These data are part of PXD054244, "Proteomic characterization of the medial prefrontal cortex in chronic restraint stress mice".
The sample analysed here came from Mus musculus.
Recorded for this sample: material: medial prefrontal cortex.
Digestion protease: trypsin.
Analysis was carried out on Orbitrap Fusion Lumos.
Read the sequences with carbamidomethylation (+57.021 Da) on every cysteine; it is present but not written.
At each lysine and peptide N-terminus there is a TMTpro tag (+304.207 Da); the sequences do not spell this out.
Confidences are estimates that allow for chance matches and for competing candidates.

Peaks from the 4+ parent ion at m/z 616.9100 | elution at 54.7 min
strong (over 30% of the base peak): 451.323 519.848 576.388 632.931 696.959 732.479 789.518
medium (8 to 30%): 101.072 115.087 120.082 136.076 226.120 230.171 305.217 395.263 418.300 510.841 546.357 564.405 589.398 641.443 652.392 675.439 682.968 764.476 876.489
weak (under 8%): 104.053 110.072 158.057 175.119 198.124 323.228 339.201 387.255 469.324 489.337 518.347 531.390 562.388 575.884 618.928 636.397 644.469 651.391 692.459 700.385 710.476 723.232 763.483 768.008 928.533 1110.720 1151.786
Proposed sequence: KSLTLLQAVLPQIK - 99%
Modifications: only the fixed ones; Molecular formula: C96[13C]21H205N21[15N]6O28; Calculated mass: 2463.5974 Da; Precursor mass error: +5.5 ppm; Explained intensity: 65%; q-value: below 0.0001; Protein: Rho GTPase-activating protein 44 (Arhgap44, Q5SSM3); Species: Mus musculus
Matched peaks: 101.072 (Imm-Q), 198.124 (int. PQ-CO), 226.120 (int. PQ), 305.217 (cleaved tag), 395.263 (y4++), 451.323 (y1), 469.324 (b3++), 510.841 (b4-H2O++), 519.848 (b4++), 564.405 (y2), 576.388 (b5++), 632.931 (b6++), 675.439 (y3-NH3), 692.459 (y3), 696.959 (b7++), 732.479 (b8++), 789.518 (y4)